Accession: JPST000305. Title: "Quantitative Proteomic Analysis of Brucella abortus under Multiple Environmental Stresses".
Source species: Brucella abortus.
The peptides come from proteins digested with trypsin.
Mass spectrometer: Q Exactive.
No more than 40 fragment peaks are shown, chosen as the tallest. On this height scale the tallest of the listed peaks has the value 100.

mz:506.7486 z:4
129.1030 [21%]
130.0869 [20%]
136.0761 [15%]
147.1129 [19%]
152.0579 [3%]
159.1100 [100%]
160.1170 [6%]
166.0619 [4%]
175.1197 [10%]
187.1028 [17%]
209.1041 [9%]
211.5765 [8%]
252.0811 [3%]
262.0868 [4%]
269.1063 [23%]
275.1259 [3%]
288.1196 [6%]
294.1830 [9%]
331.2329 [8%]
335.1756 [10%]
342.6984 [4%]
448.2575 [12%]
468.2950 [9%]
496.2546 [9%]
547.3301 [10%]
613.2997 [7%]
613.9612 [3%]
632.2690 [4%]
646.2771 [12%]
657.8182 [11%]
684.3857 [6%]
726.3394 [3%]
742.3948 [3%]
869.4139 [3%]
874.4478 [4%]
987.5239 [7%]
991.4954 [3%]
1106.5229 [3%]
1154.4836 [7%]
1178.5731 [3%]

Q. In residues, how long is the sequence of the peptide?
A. 19 residues long.

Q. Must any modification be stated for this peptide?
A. The answer is no.

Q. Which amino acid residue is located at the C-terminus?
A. The residue is lysine (K).

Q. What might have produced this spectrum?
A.
#1 SVTGEVHHADSGYHVIGMK - 99%

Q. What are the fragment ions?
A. 129.10 is y1-H2O; 130.09 is y1-NH3; 136.08 is Y immonium; 147.11 is y1; 159.11 is a2; 209.10 is internal-HA; 275.13 is internal-HH; 288.12 is internal-TGE; 335.18 is y3; 342.70 is y6++; 448.26 is y4; 496.25 is y9++; 547.33 is y5; 613.30 is y17+++; 657.82 is y12++; 684.39 is y6; 726.34 is y13++; 991.50 is y9; 1106.52 is y10
Probably mixed in: MHTC[+57.0215]LDQYHALK (3+, m/z 506.24): 269.11 is b2; 331.23 is y3; 468.30 is y4; 874.45 is y7; 987.52 is y8